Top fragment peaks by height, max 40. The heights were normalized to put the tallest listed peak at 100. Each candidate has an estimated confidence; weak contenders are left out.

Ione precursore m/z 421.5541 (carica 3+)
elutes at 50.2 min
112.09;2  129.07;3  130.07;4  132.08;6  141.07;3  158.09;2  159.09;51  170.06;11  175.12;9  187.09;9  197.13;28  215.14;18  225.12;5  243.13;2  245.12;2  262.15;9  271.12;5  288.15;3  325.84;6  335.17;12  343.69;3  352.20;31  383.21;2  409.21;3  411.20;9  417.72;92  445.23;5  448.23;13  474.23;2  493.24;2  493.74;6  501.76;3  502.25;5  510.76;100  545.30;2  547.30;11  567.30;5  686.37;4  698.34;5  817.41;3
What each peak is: [(112.09, "immonium R-NH3"), (158.09, "y1-NH3"), (159.09, "immonium W"), (175.12, "y1"), (215.14, "a2"), (225.12, "b2-H2O"), (243.13, "b2"), (245.12, "y2-NH3"), (262.15, "y2"), (288.15, "MR internal"), (343.69, "y5-NH3++"), (352.20, "y5++"), (409.21, "y6-NH3++"), (411.20, "b3-H2O"), (417.72, "y6++"), (448.23, "y3"), (474.23, "WMR internal"), (501.76, "y7-H2O++"), (502.25, "y7-NH3++"), (510.76, "y7++"), (547.30, "y4"), (567.30, "y8++"), (686.37, "y5-NH3"), (698.34, "b5-H2O"), (817.41, "y6-NH3")]
Ranked matches:
- ELWMRVWSR [high, 99%]
Modifications: none; Theoretical neutral mass: 1261.6390 Da; Precursor error: +1.2 ppm; Protein: Glutathione S-transferase kappa 1 (GSTK1, Q9Y2Q3); Species: Homo sapiens; Neutral mass: 1261.640 Da; Order not fixed by the main ion series: none

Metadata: The biological source of the sample is Homo sapiens. Digestion was done with trypsin. The technique used to fragment the peptides was HCD.